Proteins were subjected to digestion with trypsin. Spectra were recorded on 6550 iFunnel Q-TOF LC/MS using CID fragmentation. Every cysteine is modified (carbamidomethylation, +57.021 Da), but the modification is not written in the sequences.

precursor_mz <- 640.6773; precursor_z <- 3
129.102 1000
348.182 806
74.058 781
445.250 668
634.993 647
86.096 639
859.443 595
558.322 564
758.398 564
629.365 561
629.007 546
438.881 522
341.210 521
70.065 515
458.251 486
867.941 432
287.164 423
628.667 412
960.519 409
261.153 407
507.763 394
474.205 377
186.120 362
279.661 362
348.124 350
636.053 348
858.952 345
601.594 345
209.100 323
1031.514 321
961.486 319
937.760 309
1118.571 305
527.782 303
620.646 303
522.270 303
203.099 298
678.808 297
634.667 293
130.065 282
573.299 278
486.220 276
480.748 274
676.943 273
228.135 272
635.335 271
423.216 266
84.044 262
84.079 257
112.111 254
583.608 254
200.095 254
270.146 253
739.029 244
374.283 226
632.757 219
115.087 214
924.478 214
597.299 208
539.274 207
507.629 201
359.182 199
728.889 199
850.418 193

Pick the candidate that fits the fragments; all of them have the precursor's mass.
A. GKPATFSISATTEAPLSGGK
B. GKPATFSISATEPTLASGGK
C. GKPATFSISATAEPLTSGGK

A.

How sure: 0.99
Peak assignments: immonium P at 70.07, immonium E-H2O at 84.04, immonium L/I at 86.10, y1-H2O at 129.10, b2 at 186.12, b5^2 at 228.14, y3 at 261.15, y6^2 at 279.66, y4 at 348.18, b9^2 at 445.25, y10^2 at 480.75, y11-NH3^2 at 507.76, b11-H2O^2 at 522.27, y6 at 558.32, b12-NH3^2 at 573.30, y7 at 629.37, precursor-H2O^3 at 634.67, precursor-NH3^3 at 634.99, y8 at 758.40, b18-NH3^2 at 850.42, b18^2 at 858.95, y9 at 859.44, y18^2 at 867.94, b10 at 960.52, y11 at 1031.51, y12 at 1118.57